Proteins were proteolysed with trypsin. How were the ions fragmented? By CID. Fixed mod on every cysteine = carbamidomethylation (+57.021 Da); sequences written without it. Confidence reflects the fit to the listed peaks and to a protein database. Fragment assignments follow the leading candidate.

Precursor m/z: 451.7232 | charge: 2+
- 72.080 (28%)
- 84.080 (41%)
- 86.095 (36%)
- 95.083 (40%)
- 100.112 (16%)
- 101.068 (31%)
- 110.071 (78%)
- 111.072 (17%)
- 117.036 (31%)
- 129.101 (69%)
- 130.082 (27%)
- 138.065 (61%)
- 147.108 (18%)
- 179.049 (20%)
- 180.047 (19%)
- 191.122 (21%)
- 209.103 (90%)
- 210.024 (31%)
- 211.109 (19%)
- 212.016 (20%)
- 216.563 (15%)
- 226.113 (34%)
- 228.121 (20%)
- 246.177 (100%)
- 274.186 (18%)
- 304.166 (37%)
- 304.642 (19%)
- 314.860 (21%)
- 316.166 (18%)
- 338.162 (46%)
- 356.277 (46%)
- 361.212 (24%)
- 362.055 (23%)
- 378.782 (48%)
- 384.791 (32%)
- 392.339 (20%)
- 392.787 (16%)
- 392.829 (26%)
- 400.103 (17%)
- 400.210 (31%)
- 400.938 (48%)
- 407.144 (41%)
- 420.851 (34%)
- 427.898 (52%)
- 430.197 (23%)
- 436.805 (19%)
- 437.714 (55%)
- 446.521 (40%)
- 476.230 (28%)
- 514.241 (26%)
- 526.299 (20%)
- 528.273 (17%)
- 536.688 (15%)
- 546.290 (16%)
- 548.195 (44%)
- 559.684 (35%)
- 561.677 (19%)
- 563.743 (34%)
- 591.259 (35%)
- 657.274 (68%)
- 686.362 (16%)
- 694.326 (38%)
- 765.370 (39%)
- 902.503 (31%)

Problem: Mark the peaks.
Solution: 72.080 -> V immonium, 84.080 -> K-NH3 immonium, 110.071 -> H immonium, 129.101 -> y1-H2O, 209.103 -> b2, 246.177 -> y2, 338.162 -> b3-H2O, 361.212 -> y3, 476.230 -> y4, 657.274 -> b6, 765.370 -> y7

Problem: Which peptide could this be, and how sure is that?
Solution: HAFADDVK
Confidence: 0.99
Next best: n/a

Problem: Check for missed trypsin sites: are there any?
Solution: No site was missed.

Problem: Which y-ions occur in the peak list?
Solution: y2, y3, y4 and y7.

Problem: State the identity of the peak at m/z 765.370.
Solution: The ion at m/z 765.370 is y7, corresponding to the last 7 residues (AFADDVK), charge 1+.

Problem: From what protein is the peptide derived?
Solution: ABC transporter substrate-binding protein (BM92_19575, M0IQ54), residues 544 to 551.